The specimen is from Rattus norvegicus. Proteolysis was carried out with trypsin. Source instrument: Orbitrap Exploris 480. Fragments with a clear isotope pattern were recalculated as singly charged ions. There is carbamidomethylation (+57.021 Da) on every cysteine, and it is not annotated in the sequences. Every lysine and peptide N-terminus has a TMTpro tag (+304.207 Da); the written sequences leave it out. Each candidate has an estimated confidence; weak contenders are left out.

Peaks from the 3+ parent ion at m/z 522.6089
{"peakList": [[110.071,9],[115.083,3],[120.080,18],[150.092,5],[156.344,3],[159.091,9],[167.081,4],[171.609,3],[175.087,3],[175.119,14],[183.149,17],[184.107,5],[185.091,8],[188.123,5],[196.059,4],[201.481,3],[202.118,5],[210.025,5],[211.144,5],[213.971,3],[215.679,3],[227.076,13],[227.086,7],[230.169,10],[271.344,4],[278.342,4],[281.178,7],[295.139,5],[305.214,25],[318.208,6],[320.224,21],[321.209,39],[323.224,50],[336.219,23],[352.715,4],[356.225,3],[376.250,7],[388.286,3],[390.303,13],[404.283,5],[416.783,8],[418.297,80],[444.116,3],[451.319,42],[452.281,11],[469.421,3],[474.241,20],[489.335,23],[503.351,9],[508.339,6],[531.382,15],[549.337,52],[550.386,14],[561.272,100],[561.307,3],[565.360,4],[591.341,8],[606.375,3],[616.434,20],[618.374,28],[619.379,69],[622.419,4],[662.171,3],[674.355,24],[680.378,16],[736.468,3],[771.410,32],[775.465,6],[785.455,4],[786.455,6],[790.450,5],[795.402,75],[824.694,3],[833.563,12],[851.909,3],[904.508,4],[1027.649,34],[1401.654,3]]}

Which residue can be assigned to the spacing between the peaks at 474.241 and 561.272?
The gap amounts to 87.031; the matching residue is serine (S) at residue mass 87.032.

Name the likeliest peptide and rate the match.
LMMDPLSGQNR
Assignment confidence: 0.99

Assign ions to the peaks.
561.272 y5; 418.297 b1; 795.402 b4; 549.337 b2; 771.410 y7; 305.214 intact tag; 674.355 y6; 474.241 y4; 680.378 b3; 175.119 y1; 390.303 a1

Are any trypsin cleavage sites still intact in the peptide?
It has none.